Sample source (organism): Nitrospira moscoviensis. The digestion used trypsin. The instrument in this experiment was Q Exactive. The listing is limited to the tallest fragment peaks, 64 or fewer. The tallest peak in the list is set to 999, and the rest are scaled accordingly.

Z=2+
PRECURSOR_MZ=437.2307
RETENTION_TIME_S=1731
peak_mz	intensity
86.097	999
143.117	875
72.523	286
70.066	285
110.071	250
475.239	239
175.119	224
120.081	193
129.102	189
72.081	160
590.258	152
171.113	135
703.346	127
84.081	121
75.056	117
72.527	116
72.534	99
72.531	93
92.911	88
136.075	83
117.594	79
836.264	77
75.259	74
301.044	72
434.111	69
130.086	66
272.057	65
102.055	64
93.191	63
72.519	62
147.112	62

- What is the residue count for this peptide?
  It has 7 residues.

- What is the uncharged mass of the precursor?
  The calculation (m/z − 1.00728) × 2 returns 872.447 Da.

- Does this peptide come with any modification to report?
  No reportable modification.

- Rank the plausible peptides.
  GILDYHR
Confidence in the match: firm

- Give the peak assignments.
  175.119 y1 | 475.239 y3 | 590.258 y4 | 703.346 y5 | 171.113 b2 | 143.117 a2 | 86.097 imm(L/I) | 110.071 imm(H) | 136.075 imm(Y)

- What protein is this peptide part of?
  Transcriptional regulator, Crp/Fnr family (NITMOv2_1669, A0A0K2GAU4), residues 202 to 208.